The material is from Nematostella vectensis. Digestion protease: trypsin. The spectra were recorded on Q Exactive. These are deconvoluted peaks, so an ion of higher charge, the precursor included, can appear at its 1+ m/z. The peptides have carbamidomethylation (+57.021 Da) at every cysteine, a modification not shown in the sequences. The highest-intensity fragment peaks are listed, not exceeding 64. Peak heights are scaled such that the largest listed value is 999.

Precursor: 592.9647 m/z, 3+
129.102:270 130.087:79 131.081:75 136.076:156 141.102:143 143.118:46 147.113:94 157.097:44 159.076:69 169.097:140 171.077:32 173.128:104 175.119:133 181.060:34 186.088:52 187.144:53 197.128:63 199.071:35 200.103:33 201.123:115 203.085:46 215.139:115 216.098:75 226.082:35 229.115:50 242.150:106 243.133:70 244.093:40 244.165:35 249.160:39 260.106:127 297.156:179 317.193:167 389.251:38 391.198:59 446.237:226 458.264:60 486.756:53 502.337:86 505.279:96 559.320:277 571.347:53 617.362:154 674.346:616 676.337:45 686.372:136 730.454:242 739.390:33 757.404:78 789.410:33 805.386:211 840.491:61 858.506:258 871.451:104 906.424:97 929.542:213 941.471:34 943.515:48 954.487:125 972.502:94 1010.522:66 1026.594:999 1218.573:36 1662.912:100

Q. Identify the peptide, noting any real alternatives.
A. KTDILDANTMDLEAAR (confidence 99%)

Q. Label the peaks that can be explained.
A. {"y1": 175.119, "y3": 317.193, "y4": 446.237, "b4": 458.264, "b9(2+)": 486.756, "y5": 559.320, "b5": 571.347, "y6": 674.346, "b6": 686.372, "b7-H2O": 739.390, "b7": 757.404, "y7": 805.386, "b8": 871.451, "y8": 906.424, "b9-H2O": 954.487, "b9": 972.502, "b11": 1218.573}

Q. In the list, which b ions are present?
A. b4, b5, b6, b7, b8, b9 and b11.

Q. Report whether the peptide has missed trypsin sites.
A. Cleavage was missed after K1, for a total of 1.

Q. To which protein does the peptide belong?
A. Uncharacterized protein (NEMVEDRAFT_v1g112267, A7SBH3), residues 356 to 371.

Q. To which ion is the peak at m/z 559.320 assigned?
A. The m/z 559.320 peak is y5, meaning the last 5 residues (LEAAR), charge 1+.